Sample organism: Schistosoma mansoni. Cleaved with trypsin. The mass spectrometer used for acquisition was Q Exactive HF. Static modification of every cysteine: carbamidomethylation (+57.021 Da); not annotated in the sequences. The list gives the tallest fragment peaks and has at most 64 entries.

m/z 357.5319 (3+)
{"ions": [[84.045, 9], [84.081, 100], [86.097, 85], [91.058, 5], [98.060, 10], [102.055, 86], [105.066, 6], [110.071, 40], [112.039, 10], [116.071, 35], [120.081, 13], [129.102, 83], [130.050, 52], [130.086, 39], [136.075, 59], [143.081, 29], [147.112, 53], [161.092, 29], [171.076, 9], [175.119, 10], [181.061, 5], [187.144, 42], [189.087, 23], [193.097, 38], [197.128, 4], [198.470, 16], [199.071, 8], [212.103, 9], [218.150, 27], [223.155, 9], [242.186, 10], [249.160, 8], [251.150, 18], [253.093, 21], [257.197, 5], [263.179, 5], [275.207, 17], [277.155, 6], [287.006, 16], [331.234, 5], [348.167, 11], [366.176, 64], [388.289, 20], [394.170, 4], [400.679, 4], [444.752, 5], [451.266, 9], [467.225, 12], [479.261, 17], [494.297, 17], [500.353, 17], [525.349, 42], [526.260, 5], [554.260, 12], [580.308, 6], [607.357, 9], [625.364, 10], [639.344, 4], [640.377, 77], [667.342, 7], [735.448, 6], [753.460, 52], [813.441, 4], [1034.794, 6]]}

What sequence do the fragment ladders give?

The precursor ion (m/z 357.5319, charge 3+) has a neutral mass of 1069.574 Da.

y series, reading in from the C-terminus, initial value water plus a proton (19.018):
y1 147.112: +128.094 = K
y2 275.207: +128.095 = K
y3 388.289: +113.082 = L/I
y4 525.349: +137.060 = H
y5 640.377: +115.028 = D
y6 753.460: +113.083 = L/I
Taking the last y ion from MH+ leaves 317.12 = a mass that would fit M + W

Partial sequence: [317.12 Da]LDHLKK. Leu and Ile weigh the same, so both are written L.

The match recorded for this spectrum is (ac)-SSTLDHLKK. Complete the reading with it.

317.12 Da is (ac)-SST, whose residues add up to 317.122.
Calculated mass 1069.577 Da; observed 1069.574 Da.

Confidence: 0.99
Annotated peaks: 84.08 [imm. K-NH3], 86.10 [imm. L/I], 102.06 [a1], 110.07 [imm. H], 129.10 [y1-H2O], 130.05 [b1], 130.09 [y1-NH3], 147.11 [y1], 189.09 [a2], 199.07 [b2-H2O], 223.16 [int HL-CO], 242.19 [int LK], 251.15 [int HL], 253.09 [int DH], 257.20 [y2-H2O], 263.18 [y4^2], 275.21 [y2], 366.18 [int LDH], 388.29 [y3], 467.23 [int TLDH], 479.26 [int LDHL], 525.35 [y4], 640.38 [y5], 735.45 [y6-H2O], 753.46 [y6]